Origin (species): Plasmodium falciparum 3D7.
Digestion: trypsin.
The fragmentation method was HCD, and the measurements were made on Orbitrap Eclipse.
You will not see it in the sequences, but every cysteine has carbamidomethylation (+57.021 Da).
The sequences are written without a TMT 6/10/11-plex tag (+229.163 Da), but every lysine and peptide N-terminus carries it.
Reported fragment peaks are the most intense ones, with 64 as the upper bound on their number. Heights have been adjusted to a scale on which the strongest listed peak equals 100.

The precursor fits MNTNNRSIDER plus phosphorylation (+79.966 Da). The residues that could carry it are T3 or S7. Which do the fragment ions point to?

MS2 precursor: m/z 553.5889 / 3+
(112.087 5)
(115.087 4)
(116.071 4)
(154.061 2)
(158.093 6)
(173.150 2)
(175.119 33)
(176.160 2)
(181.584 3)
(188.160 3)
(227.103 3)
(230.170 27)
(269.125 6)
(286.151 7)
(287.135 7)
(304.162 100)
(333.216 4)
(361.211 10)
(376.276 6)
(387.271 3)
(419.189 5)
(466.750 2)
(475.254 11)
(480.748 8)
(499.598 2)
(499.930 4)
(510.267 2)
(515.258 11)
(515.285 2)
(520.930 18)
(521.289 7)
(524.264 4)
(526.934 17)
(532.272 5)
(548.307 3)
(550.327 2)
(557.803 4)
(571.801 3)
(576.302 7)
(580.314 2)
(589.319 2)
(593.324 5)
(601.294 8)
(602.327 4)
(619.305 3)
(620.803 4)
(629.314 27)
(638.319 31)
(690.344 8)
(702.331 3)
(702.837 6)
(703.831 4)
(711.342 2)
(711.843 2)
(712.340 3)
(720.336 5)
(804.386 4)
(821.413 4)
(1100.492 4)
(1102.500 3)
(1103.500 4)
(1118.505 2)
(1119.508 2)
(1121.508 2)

The fragment evidence, b6(2+) at 480.748, b3 at 576.302 and b4 at 690.344, agrees with S7 but not with T3. Modified at S7: MNTNNRS[Phospho]IDER.

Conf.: confident
Peak labels: 112.087: immonium R-17, 158.093: y1-17, 175.119: y1, 230.170: cleaved tag, 286.151: y2-18, 287.135: y2-17, 304.162: y2, 333.216: a1, 361.211: b1, 419.189: y3, 475.254: b2, 480.748: b6(2+), 515.258: b7-98(2+), 520.930: precursor-98(3+), 532.272: y4, 548.307: a3, 571.801: b8-98(2+), 576.302: b3, 601.294: y5-98, 629.314: b9-98(2+), 690.344: b4, 804.386: b5